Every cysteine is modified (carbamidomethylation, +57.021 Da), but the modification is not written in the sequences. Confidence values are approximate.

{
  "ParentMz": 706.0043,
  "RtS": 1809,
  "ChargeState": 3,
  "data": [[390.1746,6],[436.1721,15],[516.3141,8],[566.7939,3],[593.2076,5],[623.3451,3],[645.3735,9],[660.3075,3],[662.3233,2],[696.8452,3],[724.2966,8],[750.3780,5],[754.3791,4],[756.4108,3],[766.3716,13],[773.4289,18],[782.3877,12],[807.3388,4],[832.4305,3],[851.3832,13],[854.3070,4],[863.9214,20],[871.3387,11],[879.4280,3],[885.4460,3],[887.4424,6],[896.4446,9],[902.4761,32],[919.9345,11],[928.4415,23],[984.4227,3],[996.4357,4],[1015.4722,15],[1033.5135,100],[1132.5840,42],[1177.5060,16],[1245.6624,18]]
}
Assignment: LM(ox)EYGNM(ox)LVMEQENVKR (99%)
Modified residues: oxidation on M2 and oxidation on M7 | Calculated monoisotopic mass: 2114.9799 Da | Explained intensity: 75% | Backbone bonds with an ion: 10 of 16
Peak labels: 390.1746 [b3], 566.7939 [y9(2+)], 623.3451 [y10(2+)], 645.3735 [y5], 696.8452 [y11(2+)], 724.2966 [b6], 756.4108 [y6-NH3], 773.4289 [y6], 782.3877 [y13(2+)], 807.3388 [b7-CH4SO], 854.3070 [b7-NH3], 863.9214 [y14(2+)], 871.3387 [b7], 885.4460 [y7-NH3], 896.4446 [y15-CH4SO(2+)], 902.4761 [y7], 919.9345 [y15-NH3(2+)], 928.4415 [y15(2+)], 984.4227 [b8], 1033.5135 [y8], 1132.5840 [y9], 1245.6624 [y10]

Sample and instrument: The sample analysed here came from Arabidopsis thaliana. Experimental condition: strain: Col-0; time: 2.5 weeks growth; medium: soil, 16 hour photoperiod. Protease: trypsin. The experiment used Q Exactive as its mass spectrometer.